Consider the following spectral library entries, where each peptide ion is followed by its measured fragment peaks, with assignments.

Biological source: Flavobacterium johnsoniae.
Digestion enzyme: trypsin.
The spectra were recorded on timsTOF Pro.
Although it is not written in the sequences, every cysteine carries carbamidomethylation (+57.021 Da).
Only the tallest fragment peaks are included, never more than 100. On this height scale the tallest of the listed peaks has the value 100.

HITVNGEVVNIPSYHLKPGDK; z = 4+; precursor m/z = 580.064
214.117	9	?
252.172	8	?
253.138	13	?
254.632	13	?
269.106	22	?
277.134	10	?
285.171	7	?
290.159	8	?
310.181	8	?
321.164	9	?
326.126	15	?
334.180	8	?
398.144	10	?
410.168	9	?
416.214	30	y4
423.275	7	?
425.222	7	?
431.271	12	?
434.206	9	?
452.268	13	?
461.239	10	int. IPSY
466.211	9	?
467.758	13	?
468.241	9	?
479.253	11	y8^2
487.248	10	?
491.206	13	?
493.244	11	?
496.224	12	?
497.233	7	?
498.752	9	?
510.756	10	?
511.292	13	?
513.773	13	y9-H2O^2
520.214	8	?
527.761	11	?
537.321	8	?
544.304	17	y5
558.297	11	?
565.311	32	b5
565.349	7	?
566.295	14	?
568.279	7	?
569.238	8	?
569.268	8	?
571.304	100	y10^2
574.281	10	?
576.329	9	?
578.250	11	?
578.311	8	?
585.251	15	?
587.287	8	?
596.316	8	?
597.283	15	?
598.299	13	int. PSYHL
611.817	11	?
619.798	7	?
620.350	10	?
622.325	29	b6
624.324	7	?
632.836	9	?
649.405	15	?
676.869	12	?
684.864	12	y12^2
685.369	29	?
686.328	7	?
690.849	7	?
691.273	9	?
705.291	9	?
723.387	19	?
724.299	8	?
727.392	10	y20^3
734.405	9	y13^2
734.907	9	y13^2 M+1
739.395	7	?
751.373	75	b7
752.395	7	?
761.422	9	?
772.882	11	?
775.376	10	?
776.915	7	?
783.954	8	?
793.404	8	?
819.938	12	?
829.328	7	?
832.441	8	b8-H2O
833.926	13	?
838.404	7	?
850.438	18	b8
866.425	7	?
893.424	9	?
951.426	11	?
1045.545	10	b10-H2O
1124.491	8	?
1124.587	9	y10-NH3
1141.606	32	y10
1141.628	7	?
1142.604	90	?
1168.518	7	?
1253.678	39	?
Reliability: 99%